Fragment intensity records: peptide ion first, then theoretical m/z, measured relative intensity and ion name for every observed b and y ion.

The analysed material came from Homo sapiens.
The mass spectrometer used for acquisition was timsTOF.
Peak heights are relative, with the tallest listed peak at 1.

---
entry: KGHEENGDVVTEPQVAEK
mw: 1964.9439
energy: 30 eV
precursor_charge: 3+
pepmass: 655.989
masses: [276.155, 347.193, 348.159, 400.711, 434.183, 451.235, 483.717, 533.252, 583.775, 648.297, 671.372, 800.415, 867.359, 901.463, 966.428, 1000.531, 1065.496, 1099.599, 1166.544]
heights: [0.37, 0.26, 0.57, 0.64, 1.00, 0.54, 0.52, 0.62, 0.47, 0.34, 0.38, 0.22, 0.36, 0.40, 0.18, 0.16, 0.18, 0.31, 0.17]
assignment: ["y(2)", "y(3)", "b(6)^2", "y(7)^2", "b(8)^2", "y(8)^2", "b(9)^2", "b(10)^2", "b(11)^2", "b(12)^2", "y(6)", "y(7)", "b(8)", "y(8)", "b(9)", "y(9)", "b(10)", "y(10)", "b(11)"]

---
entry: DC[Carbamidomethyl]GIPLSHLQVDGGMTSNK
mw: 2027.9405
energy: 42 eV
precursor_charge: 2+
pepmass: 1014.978
masses: [276.065, 333.086, 446.170, 543.223, 637.297, 656.307, 694.319, 809.346, 880.398, 908.414, 993.482, 1036.473, 1149.557, 1220.609, 1335.636, 1373.648, 1583.785, 1696.869]
heights: [1.00, 0.58, 0.64, 0.55, 0.39, 0.47, 0.44, 0.28, 0.48, 0.98, 0.30, 0.35, 0.24, 0.61, 0.46, 0.32, 0.65, 0.25]
assignment: ["b(2)", "b(3)", "b(4)", "b(5)", "y(6)", "b(6)", "y(7)", "y(8)", "b(8)", "y(9)", "b(9)", "y(10)", "y(11)", "b(11)", "b(12)", "y(13)", "y(15)", "y(16)"]

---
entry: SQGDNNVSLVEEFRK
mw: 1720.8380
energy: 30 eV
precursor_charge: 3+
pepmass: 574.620
masses: [216.098, 303.214, 354.687, 404.222, 450.282, 502.189, 504.280, 579.325, 616.232, 667.857, 708.367, 725.370, 753.881, 807.436, 920.520, 1007.552, 1106.620, 1220.663]
heights: [0.26, 0.33, 0.63, 0.29, 0.43, 0.53, 1.00, 0.28, 0.37, 0.58, 0.37, 0.39, 0.74, 0.44, 0.61, 0.80, 0.33, 0.17]
assignment: ["b(2)", "y(2)", "y(5)^2", "y(6)^2", "y(3)", "b(5)", "y(8)^2", "y(4)", "b(6)", "y(11)^2", "y(5)", "y(12)^2", "y(13)^2", "y(6)", "y(7)", "y(8)", "y(9)", "y(10)"]

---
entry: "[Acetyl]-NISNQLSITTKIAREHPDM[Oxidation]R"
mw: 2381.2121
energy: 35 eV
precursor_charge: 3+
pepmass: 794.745
masses: [599.278, 621.838, 685.354, 735.878, 792.420, 799.394, 912.479, 1242.669, 1268.653, 1369.700, 1470.748]
heights: [0.83, 1.00, 0.52, 0.78, 0.97, 0.91, 0.47, 0.38, 0.71, 0.29, 0.29]
assignment: ["b(5)", "b(11)^2", "y(11)^2", "y(12)^2", "y(13)^2", "b(7)", "b(8)", "b(11)", "y(10)", "y(11)", "y(12)"]

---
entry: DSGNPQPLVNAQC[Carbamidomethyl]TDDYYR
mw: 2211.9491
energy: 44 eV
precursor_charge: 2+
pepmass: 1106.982
masses: [338.182, 374.131, 599.242, 696.295, 731.299, 809.379, 832.347, 908.447, 992.378, 1022.490, 1191.474, 1221.586, 1305.516, 1404.585, 1614.722]
heights: [0.22, 0.48, 0.95, 0.89, 0.83, 0.73, 0.55, 0.56, 1.00, 0.27, 0.38, 0.60, 0.48, 0.53, 0.27]
assignment: ["y(2)", "b(4)", "b(6)", "b(7)", "y(5)", "b(8)", "y(6)", "b(9)", "y(7)", "b(10)", "y(9)", "b(12)", "y(10)", "y(11)", "y(13)"]

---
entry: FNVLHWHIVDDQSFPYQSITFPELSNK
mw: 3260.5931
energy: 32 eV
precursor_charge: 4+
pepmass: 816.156
masses: [262.119, 344.187, 348.188, 361.187, 417.721, 461.272, 474.271, 524.280, 524.787, 568.303, 590.314, 611.330, 687.367, 688.841, 752.870, 762.391, 796.386, 834.436, 835.925, 869.920, 918.447, 934.468, 935.483, 943.470, 999.979, 1000.984, 1048.567, 1064.008, 1107.524, 1108.031, 1135.599, 1164.066, 1164.573, 1214.590, 1263.658, 1288.124]
heights: [0.28, 0.92, 0.55, 0.33, 0.91, 0.30, 0.30, 0.39, 0.71, 0.58, 0.31, 0.25, 1.00, 0.34, 0.62, 0.54, 0.68, 0.39, 0.70, 0.83, 0.94, 0.27, 0.80, 0.27, 0.61, 0.45, 0.50, 0.42, 0.65, 0.47, 0.24, 0.60, 0.44, 0.28, 0.16, 0.65]
assignment: ["b(2)", "y(6)^2", "y(3)", "b(3)", "y(7)^2", "y(4)", "b(4)", "b(8)^2", "y(9)^2", "y(10)^2", "y(5)", "b(5)", "y(6)", "b(11)^2", "b(12)^2", "y(13)^2", "b(13)^2", "y(7)", "y(14)^2", "b(14)^2", "b(15)^2", "b(7)", "y(8)", "y(16)^2", "b(16)^2", "y(17)^2", "y(9)", "b(17)^2", "b(18)^2", "y(19)^2", "y(10)", "b(19)^2", "y(20)^2", "b(20)^2", "y(11)", "b(21)^2"]

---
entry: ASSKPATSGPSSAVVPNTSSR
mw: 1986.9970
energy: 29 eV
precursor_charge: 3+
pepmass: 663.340
masses: [331.167, 374.203, 380.701, 450.231, 465.754, 486.243, 529.759, 542.293, 564.274, 565.278, 601.312, 614.812, 629.823, 643.341, 661.326, 664.346, 673.339, 712.873, 730.373, 759.381, 760.395, 787.394, 807.908, 859.463, 915.471, 930.500, 971.479, 1017.532, 1058.511, 1104.564, 1129.548, 1201.617, 1228.617, 1327.685]
heights: [0.27, 0.24, 0.22, 0.18, 0.17, 0.20, 0.23, 0.12, 0.09, 0.23, 0.11, 0.23, 0.11, 0.15, 1.00, 0.24, 0.13, 0.32, 0.09, 0.13, 0.26, 0.09, 0.24, 0.22, 0.22, 0.09, 0.14, 0.17, 0.19, 0.11, 0.08, 0.20, 0.14, 0.11]
assignment: ["y(6)^2", "b(4)", "y(7)^2", "y(4)", "y(9)^2", "b(11)^2", "b(12)^2", "b(6)", "y(5)", "b(13)^2", "y(12)^2", "b(14)^2", "y(13)^2", "b(7)", "y(6)", "b(15)^2", "y(14)^2", "b(16)^2", "b(8)", "y(16)^2", "y(7)", "b(9)", "y(17)^2", "y(8)", "y(19)^2", "y(9)", "b(11)", "y(10)", "b(12)", "y(11)", "b(13)", "y(12)", "b(14)", "b(15)"]

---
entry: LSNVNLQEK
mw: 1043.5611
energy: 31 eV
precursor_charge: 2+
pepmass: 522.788
masses: [201.123, 276.155, 315.166, 404.214, 414.235, 517.298, 528.278, 631.341, 641.362, 730.409, 769.420, 844.452, 898.463, 931.484]
heights: [0.26, 0.24, 0.26, 0.39, 0.20, 0.35, 0.28, 0.62, 0.09, 0.36, 0.20, 0.41, 0.15, 1.00]
assignment: ["b(2)", "y(2)", "b(3)", "y(3)", "b(4)", "y(4)", "b(5)", "y(5)", "b(6)", "y(6)", "b(7)", "y(7)", "b(8)", "y(8)"]

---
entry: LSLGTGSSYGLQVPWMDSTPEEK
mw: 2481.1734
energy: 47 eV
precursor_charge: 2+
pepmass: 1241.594
masses: [502.251, 703.362, 805.357, 936.398, 1036.531, 1122.477, 1219.530, 1263.658]
heights: [1.00, 0.34, 0.46, 0.42, 0.25, 0.27, 0.39, 0.30]
assignment: ["y(4)", "b(8)", "y(7)", "y(8)", "b(11)", "y(9)", "y(10)", "b(13)"]

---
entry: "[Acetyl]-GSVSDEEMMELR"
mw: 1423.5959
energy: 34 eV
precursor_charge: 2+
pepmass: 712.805
masses: [286.140, 288.203, 417.246, 488.199, 548.286, 617.241, 679.327, 746.284, 808.369, 877.324, 937.412, 1052.439, 1137.407, 1139.471, 1238.539, 1250.492]
heights: [0.75, 0.16, 0.36, 0.55, 0.67, 0.72, 0.67, 0.50, 0.95, 0.50, 0.30, 0.58, 0.49, 1.00, 0.38, 0.42]
assignment: ["b(3)", "y(2)", "y(3)", "b(5)", "y(4)", "b(6)", "y(5)", "b(7)", "y(6)", "b(8)", "y(7)", "y(8)", "b(10)", "y(9)", "y(10)", "b(11)"]

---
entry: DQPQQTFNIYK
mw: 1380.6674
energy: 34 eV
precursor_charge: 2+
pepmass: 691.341
masses: [244.093, 310.176, 341.146, 423.260, 469.204, 537.303, 684.372, 698.310, 785.419, 845.379, 913.478, 1041.536, 1072.506, 1138.589]
heights: [0.28, 0.51, 0.53, 0.40, 0.18, 0.45, 0.23, 0.38, 0.21, 0.21, 0.41, 0.25, 0.23, 1.00]
assignment: ["b(2)", "y(2)", "b(3)", "y(3)", "b(4)", "y(4)", "y(5)", "b(6)", "y(6)", "b(7)", "y(7)", "y(8)", "b(9)", "y(9)"]

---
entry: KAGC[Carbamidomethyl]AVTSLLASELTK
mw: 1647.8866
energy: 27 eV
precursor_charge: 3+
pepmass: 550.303
masses: [248.160, 361.245, 381.224, 488.229, 490.287, 501.276, 531.806, 536.795, 577.319, 587.297, 648.356, 688.345, 701.374, 761.440, 775.377, 874.524, 888.461, 961.556, 1001.545, 1062.604]
heights: [0.28, 0.21, 0.26, 1.00, 0.31, 0.35, 0.52, 0.23, 0.49, 0.30, 0.77, 0.13, 0.11, 0.36, 0.17, 0.24, 0.26, 0.15, 0.36, 0.17]
assignment: ["y(2)", "y(3)", "y(7)^2", "b(5)", "y(4)", "b(10)^2", "y(10)^2", "b(11)^2", "y(5)", "b(6)", "y(6)", "b(7)", "b(14)^2", "y(7)", "b(8)", "y(8)", "b(9)", "y(9)", "b(10)", "y(10)"]

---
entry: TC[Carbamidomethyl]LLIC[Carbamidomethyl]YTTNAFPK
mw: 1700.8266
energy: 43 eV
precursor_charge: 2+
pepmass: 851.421
masses: [244.166, 262.086, 375.170, 391.234, 462.271, 488.254, 576.314, 601.338, 677.362, 761.368, 778.409, 924.432, 941.473, 1025.479, 1101.503, 1214.587, 1311.607, 1327.672, 1440.755]
heights: [0.36, 0.24, 1.00, 0.28, 0.24, 0.72, 0.16, 0.45, 0.28, 0.17, 0.30, 0.27, 0.08, 0.06, 0.85, 0.45, 0.08, 0.29, 0.13]
assignment: ["y(2)", "b(2)", "b(3)", "y(3)", "y(4)", "b(4)", "y(5)", "b(5)", "y(6)", "b(6)", "y(7)", "b(7)", "y(8)", "b(8)", "y(9)", "y(10)", "b(11)", "y(11)", "y(12)"]

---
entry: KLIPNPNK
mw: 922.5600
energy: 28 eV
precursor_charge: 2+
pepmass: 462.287
masses: [242.186, 355.270, 452.323, 569.304, 682.388, 777.462, 795.472]
heights: [0.03, 0.04, 0.03, 0.59, 1.00, 0.02, 0.25]
assignment: ["b(2)", "b(3)", "b(4)", "y(5)", "y(6)", "b(7)", "y(7)"]